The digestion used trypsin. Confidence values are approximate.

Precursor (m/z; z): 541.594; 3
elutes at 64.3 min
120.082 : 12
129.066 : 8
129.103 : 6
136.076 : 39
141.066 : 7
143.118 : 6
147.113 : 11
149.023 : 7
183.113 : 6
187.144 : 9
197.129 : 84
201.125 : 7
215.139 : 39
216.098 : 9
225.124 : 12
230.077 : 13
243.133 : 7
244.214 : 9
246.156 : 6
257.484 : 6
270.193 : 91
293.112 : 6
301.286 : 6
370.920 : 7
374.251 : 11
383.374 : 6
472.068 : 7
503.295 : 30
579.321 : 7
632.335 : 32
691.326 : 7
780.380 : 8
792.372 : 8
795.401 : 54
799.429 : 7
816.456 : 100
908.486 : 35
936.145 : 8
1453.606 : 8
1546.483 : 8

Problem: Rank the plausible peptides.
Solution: ELDNNELYEEARK (0.99)

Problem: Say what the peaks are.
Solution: y6 (795.401), a2 (215.139), immonium Y (136.076), y7 (908.486), y5 (632.335), y4 (503.295), b2-H2O (225.124), y1 (147.113), y3 (374.251), b2 (243.133), y1-H2O (129.103)

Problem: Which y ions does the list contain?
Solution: y1, y3, y4, y5, y6 and y7.

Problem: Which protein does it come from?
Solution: RNA polymerase factor sigma-54 (HGK51_03485, A0ABD7CC26, Helicobacter pylori), residues 164 to 176 (not unique: other genes encoding it, 11).